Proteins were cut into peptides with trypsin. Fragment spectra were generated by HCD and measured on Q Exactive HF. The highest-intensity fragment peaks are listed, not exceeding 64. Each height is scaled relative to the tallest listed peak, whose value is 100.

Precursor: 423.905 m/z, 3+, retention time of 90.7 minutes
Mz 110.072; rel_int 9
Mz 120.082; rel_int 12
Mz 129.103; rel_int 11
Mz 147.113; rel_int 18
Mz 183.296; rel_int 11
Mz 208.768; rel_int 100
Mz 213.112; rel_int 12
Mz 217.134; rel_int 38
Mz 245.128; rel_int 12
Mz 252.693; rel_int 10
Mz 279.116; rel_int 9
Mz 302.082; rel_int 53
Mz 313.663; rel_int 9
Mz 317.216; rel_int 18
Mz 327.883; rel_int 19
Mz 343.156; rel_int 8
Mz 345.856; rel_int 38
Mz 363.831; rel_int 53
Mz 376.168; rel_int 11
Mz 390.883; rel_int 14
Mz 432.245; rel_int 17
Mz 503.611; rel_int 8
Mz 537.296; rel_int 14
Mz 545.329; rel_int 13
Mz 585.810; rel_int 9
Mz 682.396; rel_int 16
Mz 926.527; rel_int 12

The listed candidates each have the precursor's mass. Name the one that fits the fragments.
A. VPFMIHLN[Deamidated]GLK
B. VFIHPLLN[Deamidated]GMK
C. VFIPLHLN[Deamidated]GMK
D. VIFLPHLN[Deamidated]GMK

A - VPFMIHLN[Deamidated]GLK. The number of matched b and y ions is 8 for A, 2 for B, 2 for C and 2 for D.

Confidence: 99%
Peak identities: 110.072 [Imm-H]; 120.082 [Imm-F]; 129.103 [y1-H2O]; 147.113 [y1]; 317.216 [y3]; 376.168 [internal PFM]; 390.883 [y10+++]; 432.245 [y4]; 537.296 [y9++]; 545.329 [y5]; 585.810 [y10++]; 682.396 [y6]; 926.527 [y8]